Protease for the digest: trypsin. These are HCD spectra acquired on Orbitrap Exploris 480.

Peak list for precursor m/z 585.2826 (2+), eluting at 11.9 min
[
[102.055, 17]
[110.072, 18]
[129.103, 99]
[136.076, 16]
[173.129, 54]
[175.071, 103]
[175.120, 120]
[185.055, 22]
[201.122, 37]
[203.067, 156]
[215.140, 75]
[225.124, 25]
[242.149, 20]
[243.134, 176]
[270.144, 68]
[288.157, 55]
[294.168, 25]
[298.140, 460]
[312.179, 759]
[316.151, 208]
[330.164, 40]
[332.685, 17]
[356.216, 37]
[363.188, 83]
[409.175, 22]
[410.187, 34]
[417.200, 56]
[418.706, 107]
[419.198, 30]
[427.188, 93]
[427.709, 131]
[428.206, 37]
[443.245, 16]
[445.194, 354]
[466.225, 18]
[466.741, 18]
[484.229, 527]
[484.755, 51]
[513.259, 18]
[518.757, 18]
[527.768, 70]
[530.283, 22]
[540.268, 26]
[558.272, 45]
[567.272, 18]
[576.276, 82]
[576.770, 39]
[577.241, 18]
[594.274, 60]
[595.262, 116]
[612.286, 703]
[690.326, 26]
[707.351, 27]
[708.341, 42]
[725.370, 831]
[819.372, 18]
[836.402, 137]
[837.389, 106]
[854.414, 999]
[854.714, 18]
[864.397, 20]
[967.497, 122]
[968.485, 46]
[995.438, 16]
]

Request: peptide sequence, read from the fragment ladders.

With a charge of 2+, the precursor at m/z 585.2826 amounts to 1168.551 Da as a neutral molecule.

Beginning at water plus a proton (19.018), read the y ions from the C-terminus:
y1 175.120: +156.102 = R
y2 312.179: +137.059 = H
y4 484.229: +172.050 = possibly D + G
y5 612.286: +128.057 = Q
y6 725.370: +113.084 = L/I
y7 854.414: +129.044 = E
y8 967.497: +113.083 = L/I
Going from the last y ion to the whole peptide (MH+): 202.06 = possibly A + M, or C + V, or D + S

b fragments, read from the N-terminus, starting with one proton (1.007):
b2 203.067: +202.060 = possibly A + M, or C + V, or D + S
b3 316.151: +113.084 = L/I
b4 445.194: +129.043 = E
b5 558.272: +113.078 = L/I
b(n) 995.438: +437.166 = an unresolved gap
The gap from the last b ion to the whole peptide (MH+, less water) is 156.11, which corresponds to R

Result: {202.060}LELQ{172.050}HR, incomplete where a mass is shown. L = Leu or Ile.

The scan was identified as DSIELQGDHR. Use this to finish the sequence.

202.060 = DS (calculated 202.059)
172.050 = GD (calculated 172.048)
The whole peptide comes to 1168.547 Da, against 1168.551 measured.

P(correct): 99%
Assigned peaks:
y1 175.120
y2 312.179
y4 484.229
y5 612.286
y6 725.370
y6²⁺ 363.188
y7 854.414
y7²⁺ 427.709
y8 967.497
y9²⁺ 527.768
b2 203.067
b3 316.151
b4 445.194
b5 558.272
b9 995.438
y2-H2O 294.168
y5-H2O 594.274
y5-NH3 595.262
y6-NH3 708.341
y7-H2O 836.402
y7-NH3 837.389
y7-H2O²⁺ 418.706
y7-NH3²⁺ 419.198
b2-H2O 185.055
b3-H2O 298.140
b4-H2O 427.188
b5-H2O 540.268
a2 175.071
a3 288.157
a4 417.200
a5 530.283
precursor-H2O²⁺ 576.276
precursor-NH3²⁺ 576.770
internal SI-CO 173.129
internal SI 201.122
internal IE-CO 215.140
internal IE-H2O 225.124
internal LQ 242.149
internal IE 243.134
internal SIE 330.164
internal IEL 356.216
imm(E) 102.055
imm(H) 110.072